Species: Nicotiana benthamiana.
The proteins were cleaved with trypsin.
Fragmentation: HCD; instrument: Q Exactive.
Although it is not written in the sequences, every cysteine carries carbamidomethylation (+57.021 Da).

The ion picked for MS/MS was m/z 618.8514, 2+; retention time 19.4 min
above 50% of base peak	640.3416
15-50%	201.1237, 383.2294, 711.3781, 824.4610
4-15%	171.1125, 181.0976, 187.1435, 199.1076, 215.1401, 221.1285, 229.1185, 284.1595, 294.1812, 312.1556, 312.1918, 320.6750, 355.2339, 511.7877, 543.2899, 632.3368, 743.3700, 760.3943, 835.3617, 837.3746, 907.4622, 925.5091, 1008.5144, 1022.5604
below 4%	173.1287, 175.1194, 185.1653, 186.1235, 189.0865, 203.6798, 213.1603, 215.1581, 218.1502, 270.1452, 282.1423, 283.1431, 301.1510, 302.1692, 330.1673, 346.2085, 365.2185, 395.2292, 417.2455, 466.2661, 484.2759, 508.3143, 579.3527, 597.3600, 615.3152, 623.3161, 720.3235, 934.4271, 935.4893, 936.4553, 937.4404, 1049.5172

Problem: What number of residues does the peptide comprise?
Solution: 12 residues.

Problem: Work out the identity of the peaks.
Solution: 175.12 y1; 543.29 y5; 640.34 y6; 320.68 y6++; 711.38 y7; 824.46 y8; 925.51 y9; 1022.56 y10; 511.79 y10++; 215.14 b2; 312.19 b3; 597.36 b6; 623.32 y6-NH3; 294.18 b3-H2O; 395.23 b4-H2O; 508.31 b5-H2O; 579.35 b6-H2O; 187.14 a2; 171.11 int(TP-CO); 181.10 int(TP-H2O); 199.11 int(TP); 282.14 int(PPS); 383.23 int(PTLA)

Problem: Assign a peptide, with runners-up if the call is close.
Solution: ITPTLAPPPSSR
Probability correct: 0.99
Another precursor seems to contribute: DITFQNTAGAAK (2+, m/z 618.82): 218.15 y2; 229.12 b2; 330.17 b3; 346.21 y4; 417.25 y5; 632.34 y7; 760.39 y8; 907.46 y9; 1008.51 y10